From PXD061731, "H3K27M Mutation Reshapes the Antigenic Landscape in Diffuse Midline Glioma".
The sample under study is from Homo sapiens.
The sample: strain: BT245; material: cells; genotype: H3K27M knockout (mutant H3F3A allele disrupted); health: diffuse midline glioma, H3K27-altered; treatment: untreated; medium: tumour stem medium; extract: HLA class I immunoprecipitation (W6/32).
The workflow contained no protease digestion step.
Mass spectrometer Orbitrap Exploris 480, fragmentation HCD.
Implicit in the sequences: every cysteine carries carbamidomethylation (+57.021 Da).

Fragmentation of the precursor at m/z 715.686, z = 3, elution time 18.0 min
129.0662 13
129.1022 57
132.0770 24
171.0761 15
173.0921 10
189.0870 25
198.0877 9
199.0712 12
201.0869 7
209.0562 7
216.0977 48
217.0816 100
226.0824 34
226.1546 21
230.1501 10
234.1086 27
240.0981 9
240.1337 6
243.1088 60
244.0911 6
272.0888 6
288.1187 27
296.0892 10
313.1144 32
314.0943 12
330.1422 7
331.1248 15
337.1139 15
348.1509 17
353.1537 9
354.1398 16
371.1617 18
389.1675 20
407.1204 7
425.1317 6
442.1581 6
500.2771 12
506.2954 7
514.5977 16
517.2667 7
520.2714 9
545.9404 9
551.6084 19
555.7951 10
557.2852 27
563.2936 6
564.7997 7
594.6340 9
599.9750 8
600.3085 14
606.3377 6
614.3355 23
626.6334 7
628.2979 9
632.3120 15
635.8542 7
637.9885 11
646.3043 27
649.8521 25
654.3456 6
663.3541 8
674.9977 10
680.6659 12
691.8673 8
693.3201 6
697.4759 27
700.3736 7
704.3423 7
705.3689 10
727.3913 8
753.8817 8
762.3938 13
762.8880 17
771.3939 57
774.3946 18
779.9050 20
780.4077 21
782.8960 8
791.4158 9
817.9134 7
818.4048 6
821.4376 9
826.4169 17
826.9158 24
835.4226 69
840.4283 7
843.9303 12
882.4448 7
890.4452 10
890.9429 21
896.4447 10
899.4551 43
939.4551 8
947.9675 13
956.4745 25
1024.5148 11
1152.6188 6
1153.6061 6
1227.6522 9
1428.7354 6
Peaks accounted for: int. AT = 173.0921, a2 = 189.0870, b2-H2O = 199.0712, int. AE = 201.0869, y2-H2O = 216.0977, b2 = 217.0816, int. EN-H2O = 226.0824, int. KP = 226.1546, int. TK = 230.1501, y2 = 234.1086, int. NQ = 243.1088, int. EN = 244.0911, b3 = 288.1187, y3-H2O = 330.1422, y3-NH3 = 331.1248, y3 = 348.1509, b4 = 389.1675, b9^2+ = 500.2771, b5 = 517.2667, b10-H2O^2+ = 555.7951, b10^2+ = 564.7997, b11^2+ = 614.3355, b6-H2O = 628.2979, b6 = 646.3043, b12^2+ = 649.8521, int. PKEVAE = 654.3456, b13-H2O^2+ = 705.3689, b14-H2O^2+ = 762.3938, b14-NH3^2+ = 762.8880, b14^2+ = 771.3939, b7 = 774.3946, b15-H2O^2+ = 826.4169, b15-NH3^2+ = 826.9158, b15^2+ = 835.4226, b16-H2O^2+ = 890.4452, b16-NH3^2+ = 890.9429, b16^2+ = 899.4551, b17-NH3^2+ = 947.9675, b17^2+ = 956.4745, b11 = 1227.6522
Match: TDATKEKPKEVAENQQNQS 0.99
Modified residues: none; Cleavages seen: 14 of 18; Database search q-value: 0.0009; From protein: Band 4.1-like protein 2 (EPB41L2, O43491); Species: Homo sapiens